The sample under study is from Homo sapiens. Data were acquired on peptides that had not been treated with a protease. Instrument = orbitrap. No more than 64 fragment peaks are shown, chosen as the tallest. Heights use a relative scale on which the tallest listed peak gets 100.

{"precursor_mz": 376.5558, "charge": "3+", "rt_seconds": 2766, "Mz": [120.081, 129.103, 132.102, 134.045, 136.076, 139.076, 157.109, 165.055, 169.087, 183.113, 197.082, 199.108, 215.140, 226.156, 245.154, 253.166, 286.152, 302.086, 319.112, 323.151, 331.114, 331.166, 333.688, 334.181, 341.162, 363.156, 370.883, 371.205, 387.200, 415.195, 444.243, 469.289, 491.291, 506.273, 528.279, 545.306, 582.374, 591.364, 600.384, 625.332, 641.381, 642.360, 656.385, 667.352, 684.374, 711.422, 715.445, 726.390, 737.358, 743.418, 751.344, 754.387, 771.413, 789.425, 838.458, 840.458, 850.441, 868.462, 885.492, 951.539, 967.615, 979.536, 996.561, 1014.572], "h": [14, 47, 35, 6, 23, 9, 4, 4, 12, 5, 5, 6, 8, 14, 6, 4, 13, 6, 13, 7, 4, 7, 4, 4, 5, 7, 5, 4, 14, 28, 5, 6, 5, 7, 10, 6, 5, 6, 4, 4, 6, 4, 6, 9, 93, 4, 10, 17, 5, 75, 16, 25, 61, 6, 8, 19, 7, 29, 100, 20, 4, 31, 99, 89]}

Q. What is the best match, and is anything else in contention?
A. REELRSPKL
Confidence in the match: near certain
Other contenders: none close

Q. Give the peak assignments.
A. [(132.102, "y1"), (226.156, "internal-PK"), (286.152, "b2"), (333.688, "b5-H2O 2+"), (334.181, "b5-NH3 2+"), (370.883, "precursor-NH3 3+"), (387.200, "a3"), (415.195, "b3"), (469.289, "internal-RSPK"), (528.279, "b4"), (582.374, "y5-H2O"), (600.384, "y5"), (656.385, "a5"), (667.352, "b5-NH3"), (684.374, "b5"), (743.418, "a6"), (754.387, "b6-NH3"), (771.413, "b6"), (868.462, "b7"), (979.536, "b8-NH3"), (996.561, "b8")]